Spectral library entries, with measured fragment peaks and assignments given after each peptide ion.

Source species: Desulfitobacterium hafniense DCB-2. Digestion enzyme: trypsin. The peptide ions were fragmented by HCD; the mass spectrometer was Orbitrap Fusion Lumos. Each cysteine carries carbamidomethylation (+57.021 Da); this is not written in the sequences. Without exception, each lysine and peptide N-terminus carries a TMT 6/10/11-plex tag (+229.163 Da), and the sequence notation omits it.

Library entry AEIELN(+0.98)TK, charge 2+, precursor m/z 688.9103
155.083 4
171.078 5
173.130 11
173.151 5
175.158 5
186.154 6
188.161 13
201.089 6
201.125 6 LN(+0.98)-CO internal
215.141 5
227.105 5
229.120 6 LN(+0.98) internal
230.172 100 intact tag
242.116 12
273.215 20 a1
301.210 37 b1
341.195 9
350.201 8
372.285 4
376.280 16 y1
391.720 16
400.280 12
400.725 8
402.259 23 a2
426.231 4
430.254 73 b2
435.236 10
444.242 7
458.285 5
477.328 60 y2
515.308 46
515.344 13 a3
543.339 25 b3
592.356 16 y3
598.345 10
616.356 27
628.393 4
644.388 14 a4
672.383 51 b4
699.393 17
705.441 15 y4
717.405 25
757.472 4 a5
774.426 5
785.468 11 b5
790.457 5
800.442 15
818.453 16
834.484 14 y5
869.464 5
887.475 17
900.495 43 b6
905.485 10
919.472 8
947.569 10 y6
958.512 5
976.523 7
1059.561 23
1076.613 8 y7
1147.650 7
1201.673 4
1218.693 7
1219.688 18
1222.695 15
Confidence in the match: very strong, 99%

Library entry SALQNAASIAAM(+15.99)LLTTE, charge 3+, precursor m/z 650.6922
101.072 8 imm Q
102.056 9 imm E
138.056 12
143.083 7 AA internal
148.061 49 y1
159.078 7 AS internal
170.140 7
173.130 16 SI-CO internal
175.109 23 TT-CO internal
178.250 62
178.257 20
201.125 7 SI internal
203.104 17 TT internal
209.025 6
219.081 21 AM(+15.99) internal
222.823 7
226.084 16
230.172 17 intact tag
231.099 17 y2-H2O
243.110 14 QN internal
249.110 62 y2
251.167 12
254.152 7 ASI-H2O internal
261.129 10 M(+15.99)L internal
272.162 10 ASI internal
288.121 8
290.119 24 AAM(+15.99) internal
314.137 10
315.197 21
317.205 10 b1
325.189 7
326.149 7
332.166 18 AM(+15.99)L internal
343.200 8 AASI internal
348.523 7
372.219 39
376.279 8
388.242 66 b2
399.225 10
403.205 13 IAAM(+15.99) internal
407.738 60
443.257 20
452.290 8
454.177 7
472.224 7
473.332 10 a3
477.768 15
480.798 6
486.773 16
501.328 100 b3
518.355 16
534.310 14
534.812 21
578.833 11
629.387 100 b4
743.431 58 b5
786.468 8 a6
814.468 22 b6
885.506 29 b7
954.528 34 b8-H2O
972.536 23 b8
1156.660 11 b10
1560.470 7
1758.048 8
Confidence in the match: very strong, 99%

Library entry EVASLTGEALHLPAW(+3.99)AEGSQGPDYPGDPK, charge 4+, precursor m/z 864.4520
110.072 19 imm H
136.077 7 imm Y
146.061 2
155.083 4 GP internal
174.056 2
178.255 5
185.093 3 PD-CO internal
186.125 3
187.073 3 GE internal
198.125 3
213.088 12 PD internal
223.157 3 LH-CO internal
227.083 3
230.172 17 intact tag
251.152 4 LH internal
255.111 2
266.115 2
270.110 21 GPD internal
359.174 5 PAW(+3.99) internal
359.216 6 b1
371.721 9 y5²⁺
376.154 3 PDY internal
376.279 12 y1
381.143 3
405.180 4
415.748 2
430.211 2 PAW(+3.99)A internal
433.175 2 GPDY internal
435.254 4
458.285 5 b2
472.330 4
473.332 100 y2
508.781 5
529.323 6 b3
544.300 4
559.255 2 PAW(+3.99)AE internal
588.360 4 y3
598.344 2 b4-H2O
616.355 10 b4
645.382 7 y4
655.374 6
669.372 19 b11²⁺
711.429 2 b5-H2O
711.915 2
725.914 14 b12²⁺
729.440 10 b5
742.435 31 y5
771.451 5
809.959 4 b14²⁺
818.472 2
830.488 8 b6
887.510 6 b7
904.997 2 b15²⁺
905.499 4 y6
969.572 2
971.569 3
1016.553 17 b8
1068.559 2
1087.591 31 b9
1172.680 3 a10
1200.675 36 b10
1309.739 3 a11
1337.735 12 b11
1450.816 5 b12
Confidence in the match: strong, 85%

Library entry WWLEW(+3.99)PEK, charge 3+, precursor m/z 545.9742
102.056 8 imm E
110.072 5
120.045 10
120.082 7
132.046 3
136.077 3
146.061 28
159.093 2 imm W
163.088 9
174.056 27
175.120 4
175.158 2
176.161 7
178.251 3
188.161 3
189.137 2
191.083 18
198.129 3
199.109 5 PE-CO internal
215.141 2 LE-CO internal
227.104 3 PE internal
230.172 41 intact tag
243.136 2 LE internal
287.673 5
292.686 2 y3-H2O²⁺
301.671 2
301.692 15 y3²⁺
302.116 7
305.163 4
344.216 2
358.232 2
359.216 3
376.279 49 y1
388.258 11 a1
416.253 43 b1
429.285 3
433.280 2
444.249 2
444.306 3
445.265 7
473.275 3
487.312 6 y2-H2O
490.301 2
502.287 3
505.322 33 y2
515.306 2
518.317 10
528.302 2
574.338 13 a2
584.365 3 y3-H2O
586.357 6
602.333 59 b2
602.375 100 y3
657.382 2
687.423 7 a3
710.463 3
711.465 4
715.418 36 b3
775.424 2 y4-NH3
816.466 5 a4
844.461 17 b4
861.487 16
1034.536 3 b5
1035.538 3 b5 M+1
Confidence in the match: strong, 90%